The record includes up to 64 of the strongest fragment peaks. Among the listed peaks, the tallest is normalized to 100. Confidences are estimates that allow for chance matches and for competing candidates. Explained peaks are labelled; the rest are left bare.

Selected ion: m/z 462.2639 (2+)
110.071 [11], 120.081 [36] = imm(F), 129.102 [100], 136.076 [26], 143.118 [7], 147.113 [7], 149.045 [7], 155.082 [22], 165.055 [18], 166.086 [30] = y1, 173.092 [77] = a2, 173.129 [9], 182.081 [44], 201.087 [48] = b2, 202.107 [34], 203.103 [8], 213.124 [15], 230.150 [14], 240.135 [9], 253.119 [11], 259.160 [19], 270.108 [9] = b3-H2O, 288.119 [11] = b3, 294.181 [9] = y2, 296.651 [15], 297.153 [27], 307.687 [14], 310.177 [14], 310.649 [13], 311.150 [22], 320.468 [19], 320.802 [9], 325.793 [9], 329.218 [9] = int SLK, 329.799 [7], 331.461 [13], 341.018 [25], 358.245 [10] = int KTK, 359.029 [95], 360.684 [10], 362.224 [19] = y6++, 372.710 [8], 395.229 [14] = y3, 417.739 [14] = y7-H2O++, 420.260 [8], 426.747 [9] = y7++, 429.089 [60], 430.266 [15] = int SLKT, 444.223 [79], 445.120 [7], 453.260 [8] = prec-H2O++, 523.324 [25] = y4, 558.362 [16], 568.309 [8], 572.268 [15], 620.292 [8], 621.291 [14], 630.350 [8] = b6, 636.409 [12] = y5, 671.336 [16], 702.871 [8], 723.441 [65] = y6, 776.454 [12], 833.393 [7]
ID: AESLKTKF
ID confidence: confident
Molecular formula: C42H70N10O13 | Calculated mass: 922.5124 Da | Intensity explained: 32% | Bond coverage: 7 of 7 | From protein: Zinc finger protein 836 (ZNF836, Q6ZNA1) | Taxon: Homo sapiens | Order not fixed by the main ion series: none

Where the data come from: Sample: Homo sapiens. Conditions of this sample: extract: HLA-I bound peptides (immunoprecipitation). The samples were not digested with a protease. The fragmentation method was HCD, and the measurements were made on Orbitrap Fusion Lumos.